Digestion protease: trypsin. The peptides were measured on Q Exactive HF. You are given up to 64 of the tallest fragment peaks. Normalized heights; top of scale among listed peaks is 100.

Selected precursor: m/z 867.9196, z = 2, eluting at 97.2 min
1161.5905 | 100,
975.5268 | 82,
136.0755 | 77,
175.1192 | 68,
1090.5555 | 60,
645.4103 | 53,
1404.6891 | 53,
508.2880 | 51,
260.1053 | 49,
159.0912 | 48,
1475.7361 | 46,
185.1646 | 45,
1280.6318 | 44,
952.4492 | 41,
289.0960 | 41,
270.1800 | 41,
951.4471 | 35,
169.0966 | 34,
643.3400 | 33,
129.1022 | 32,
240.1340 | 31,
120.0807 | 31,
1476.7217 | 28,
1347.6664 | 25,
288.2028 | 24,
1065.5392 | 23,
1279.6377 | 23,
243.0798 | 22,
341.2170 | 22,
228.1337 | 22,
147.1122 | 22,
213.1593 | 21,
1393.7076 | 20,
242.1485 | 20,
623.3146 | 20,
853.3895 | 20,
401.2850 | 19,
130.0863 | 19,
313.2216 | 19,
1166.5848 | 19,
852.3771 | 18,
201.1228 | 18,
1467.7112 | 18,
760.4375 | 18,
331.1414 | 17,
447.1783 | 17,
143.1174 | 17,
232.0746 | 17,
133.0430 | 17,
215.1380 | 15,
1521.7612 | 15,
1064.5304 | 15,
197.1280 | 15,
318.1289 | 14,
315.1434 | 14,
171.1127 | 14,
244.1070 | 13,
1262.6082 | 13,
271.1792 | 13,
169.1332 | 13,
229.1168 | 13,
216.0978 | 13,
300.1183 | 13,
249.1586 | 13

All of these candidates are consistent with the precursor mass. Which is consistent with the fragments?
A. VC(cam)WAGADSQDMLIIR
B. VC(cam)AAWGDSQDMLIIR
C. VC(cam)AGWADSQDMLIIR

It is C, VC(cam)AGWADSQDMLIIR. Matched b and y ions: 10 for A, 11 for B and 13 for C.

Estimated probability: 99%
Peaks accounted for: y1 at 175.1192, y2 at 288.2028, y3 at 401.2850, y5 at 645.4103, y6 at 760.4375, y8 at 975.5268, y9 at 1090.5555, y10 at 1161.5905, y11 at 1347.6664, y12 at 1404.6891, y13 at 1475.7361, b2 at 260.1053, b3 at 331.1414, y2-NH3 at 271.1792, internal C(cam)AG at 289.0960, internal AGW at 315.1434, imm C(cam) at 133.0430, imm W at 159.0912
Probably co-isolated: LVGAINTIVNDDGYLR [z=2] - b2 at 213.1593, b3 at 270.1800, b4 at 341.2170, y4 at 508.2880, y5 at 623.3146, y7 at 852.3771, y8 at 951.4471, y9 at 1064.5304